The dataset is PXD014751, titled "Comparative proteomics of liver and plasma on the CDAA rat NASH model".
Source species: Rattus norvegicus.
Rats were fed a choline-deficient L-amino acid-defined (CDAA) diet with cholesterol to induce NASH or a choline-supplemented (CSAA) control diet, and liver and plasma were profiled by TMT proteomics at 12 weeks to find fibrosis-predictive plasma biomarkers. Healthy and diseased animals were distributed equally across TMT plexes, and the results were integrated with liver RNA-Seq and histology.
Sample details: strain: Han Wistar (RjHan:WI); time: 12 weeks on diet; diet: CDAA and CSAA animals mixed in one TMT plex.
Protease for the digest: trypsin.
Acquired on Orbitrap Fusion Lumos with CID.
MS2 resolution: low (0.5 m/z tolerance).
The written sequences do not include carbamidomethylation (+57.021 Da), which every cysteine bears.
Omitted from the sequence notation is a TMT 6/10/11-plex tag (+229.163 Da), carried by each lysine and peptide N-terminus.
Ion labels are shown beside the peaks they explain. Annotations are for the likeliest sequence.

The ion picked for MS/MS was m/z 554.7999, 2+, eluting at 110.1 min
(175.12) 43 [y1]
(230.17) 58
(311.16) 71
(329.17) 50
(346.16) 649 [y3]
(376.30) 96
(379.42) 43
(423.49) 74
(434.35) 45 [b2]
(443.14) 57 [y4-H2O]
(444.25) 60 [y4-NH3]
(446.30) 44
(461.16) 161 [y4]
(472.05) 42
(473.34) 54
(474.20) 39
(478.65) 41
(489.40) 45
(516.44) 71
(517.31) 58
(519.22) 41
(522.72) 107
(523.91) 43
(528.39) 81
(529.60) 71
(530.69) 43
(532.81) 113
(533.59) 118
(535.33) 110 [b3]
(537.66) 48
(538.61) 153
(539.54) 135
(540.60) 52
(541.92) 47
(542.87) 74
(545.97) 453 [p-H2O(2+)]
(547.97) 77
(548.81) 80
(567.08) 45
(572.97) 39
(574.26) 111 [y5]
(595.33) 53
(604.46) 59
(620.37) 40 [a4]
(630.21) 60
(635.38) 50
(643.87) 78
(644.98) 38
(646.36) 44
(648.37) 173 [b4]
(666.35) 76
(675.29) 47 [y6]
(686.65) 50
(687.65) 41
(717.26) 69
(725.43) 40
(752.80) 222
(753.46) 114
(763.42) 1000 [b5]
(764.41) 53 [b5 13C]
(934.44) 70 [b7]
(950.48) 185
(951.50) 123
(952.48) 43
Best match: GFTIN(+0.98)GNR, confident
Chemical formula: C45[13C]4H78N13[15N]O15 | Bonds covered: 5 of 7 | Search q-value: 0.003 | Species: Rattus norvegicus